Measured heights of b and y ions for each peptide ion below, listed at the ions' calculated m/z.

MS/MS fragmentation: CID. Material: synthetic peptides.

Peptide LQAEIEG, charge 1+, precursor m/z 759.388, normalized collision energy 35
242.150 (6%) [b2]
313.187 (5%) [b3]
318.166 (3%) [y3]
442.230 (36%) [b4]
447.209 (3%) [y4]
518.246 (17%) [y5]
555.314 (88%) [b5]
646.304 (2%) [y6]
684.356 (100%) [b6]

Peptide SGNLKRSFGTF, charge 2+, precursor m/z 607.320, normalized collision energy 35
250.645 (1%) [b5²⁺]
259.104 (32%) [b3]
267.134 (13%) [y2]
324.155 (4%) [y3]
328.696 (4%) [b6²⁺]
357.682 (2%) [y6²⁺]
372.188 (18%) [b4]
421.730 (10%) [y7²⁺]
445.746 (17%) [b8²⁺]
471.224 (5%) [y4]
474.257 (15%) [b9²⁺]
478.272 (26%) [y8²⁺]
500.283 (11%) [b5]
524.780 (51%) [b10²⁺]
535.293 (39%) [y9²⁺]
558.256 (17%) [y5]
563.804 (40%) [y10²⁺]
656.384 (27%) [b6]
714.357 (92%) [y6]
743.416 (15%) [b7]
842.452 (100%) [y7]
890.484 (32%) [b8]
947.506 (26%) [b9]
955.536 (21%) [y8]
1048.553 (5%) [b10]
1069.579 (4%) [y9]

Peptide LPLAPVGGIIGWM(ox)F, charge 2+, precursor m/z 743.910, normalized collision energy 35
313.122 (33%) [y2]
324.228 (11%) [b3]
395.265 (27%) [b4]
492.318 (2%) [b5]
499.201 (12%) [y3]
556.222 (37%) [y4]
591.386 (22%) [b6]
648.408 (5%) [b7]
669.307 (48%) [y5]
705.429 (5%) [b8]
782.391 (3%) [y6]
818.513 (53%) [b9]
839.412 (3%) [y7]
896.433 (22%) [y8]
931.598 (100%) [b10]
988.619 (22%) [b11]
1092.555 (37%) [y10]
1163.592 (12%) [y11]
1174.698 (67%) [b12]
1321.734 (5%) [b13]

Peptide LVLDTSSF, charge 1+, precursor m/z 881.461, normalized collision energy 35
253.118 (1%) [y2]
326.244 (2%) [b3]
340.150 (4%) [y3]
441.198 (20%) [y4]
542.318 (52%) [b5]
556.225 (30%) [y5]
629.350 (69%) [b6]
669.309 (100%) [y6]
716.383 (83%) [b7]
768.377 (43%) [y7]

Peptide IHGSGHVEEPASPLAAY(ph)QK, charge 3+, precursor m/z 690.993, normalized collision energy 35
226.616 (2%) [b5²⁺]
251.150 (16%) [b2]
259.604 (2%) [y3²⁺]
275.171 (2%) [y2]
295.123 (3%) [y4²⁺]
308.172 (1%) [b3]
330.641 (3%) [y5²⁺]
344.680 (4%) [b7²⁺]
387.183 (2%) [y6²⁺]
395.204 (2%) [b4]
409.201 (17%) [b8²⁺]
435.710 (54%) [y7²⁺]
452.225 (2%) [b5]
473.723 (55%) [b9²⁺]
479.226 (18%) [y8²⁺]
514.744 (1%) [y9²⁺]
518.201 (19%) [y3]
522.249 (19%) [b10²⁺]
557.767 (22%) [b11²⁺]
563.271 (80%) [y10²⁺]
589.284 (38%) [b6]
601.283 (66%) [b12²⁺]
627.792 (30%) [y11²⁺]
649.810 (13%) [b13²⁺]
660.275 (67%) [y5]
706.352 (18%) [b14²⁺]
741.847 (35%) [y13²⁺]
773.359 (12%) [y6]
777.389 (22%) [b16²⁺]
810.377 (3%) [y14²⁺]
817.395 (10%) [b8]
838.888 (4%) [y15²⁺]
870.412 (72%) [y7]
882.404 (4%) [y16²⁺]
898.904 (10%) [b17²⁺]
910.914 (100%) [y17²⁺]
946.438 (49%) [b9]
957.444 (28%) [y8]
962.933 (11%) [b18²⁺]
979.444 (4%) [y18²⁺]
1028.481 (7%) [y9]
1114.528 (11%) [b11]
1125.534 (29%) [y10]
1201.560 (18%) [b12]
1254.577 (2%) [y11]
1383.619 (2%) [y12]

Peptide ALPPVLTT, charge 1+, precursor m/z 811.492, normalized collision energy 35
478.302 (2%) [b5]
591.386 (16%) [b6]
627.371 (100%) [y6]
692.434 (15%) [b7]

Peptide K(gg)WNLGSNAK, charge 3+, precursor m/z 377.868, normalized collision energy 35
147.113 (1%) [y1]
210.116 (2%) [y4²⁺]
215.116 (6%) [b2²⁺]
218.150 (1%) [y2]
238.627 (6%) [y5²⁺]
272.137 (6%) [b3²⁺]
295.169 (9%) [y6²⁺]
328.679 (54%) [b4²⁺]
332.193 (5%) [y3]
352.190 (14%) [y7²⁺]
357.190 (19%) [b5²⁺]
400.706 (3%) [b6²⁺]
419.225 (27%) [y4]
429.224 (18%) [b2]
445.230 (2%) [y8²⁺]
457.728 (23%) [b7²⁺]
476.246 (100%) [y5]
493.246 (2%) [b8²⁺]
543.267 (23%) [b3]
589.330 (8%) [y6]
656.351 (4%) [b4]

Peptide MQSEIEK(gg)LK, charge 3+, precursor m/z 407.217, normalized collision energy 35
147.113 (14%) [y1]
251.671 (6%) [y3²⁺]
260.106 (39%) [b2]
316.192 (9%) [y4²⁺]
347.138 (2%) [b3]
372.734 (17%) [y5²⁺]
437.256 (4%) [y6²⁺]
476.181 (40%) [b4]
480.726 (36%) [b7²⁺]
502.335 (61%) [y3]
537.268 (100%) [b8²⁺]
544.801 (12%) [y8²⁺]
589.265 (22%) [b5]
631.377 (31%) [y4]
718.308 (5%) [b6]
744.461 (4%) [y5]

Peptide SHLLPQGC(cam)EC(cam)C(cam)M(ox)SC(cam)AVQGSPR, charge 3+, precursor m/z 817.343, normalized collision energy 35
272.172 (9%) [y2]
338.182 (16%) [b3]
338.692 (2%) [b6²⁺]
357.698 (22%) [y7²⁺]
359.204 (8%) [y3]
416.225 (22%) [y4]
447.219 (1%) [b8²⁺]
451.266 (20%) [b4]
481.230 (2%) [y9²⁺]
511.740 (2%) [b9²⁺]
544.284 (38%) [y5]
554.747 (2%) [y10²⁺]
591.755 (2%) [b10²⁺]
634.763 (7%) [y11²⁺]
643.352 (15%) [y6]
671.771 (6%) [b11²⁺]
676.378 (6%) [b6]
714.389 (20%) [y7]
733.399 (3%) [b7]
745.288 (13%) [b12²⁺]
779.299 (7%) [y13²⁺]
788.804 (7%) [b13²⁺]
859.315 (6%) [y14²⁺]
868.820 (14%) [b14²⁺]
874.420 (9%) [y8]
887.825 (9%) [y15²⁺]
893.430 (6%) [b8]
904.338 (21%) [b15²⁺]
951.855 (2%) [y16²⁺]
953.872 (53%) [b16²⁺]
961.452 (15%) [y9]
1000.381 (100%) [y17²⁺]
1017.902 (50%) [b17²⁺]
1022.472 (6%) [b9]
1046.412 (18%) [b18²⁺]
1056.923 (8%) [y18²⁺]
1089.928 (38%) [b19²⁺]
1108.487 (4%) [y10]
1138.455 (1%) [b20²⁺]
1182.503 (3%) [b10]
1268.518 (4%) [y11]
1342.534 (1%) [b11]
1428.549 (1%) [y12]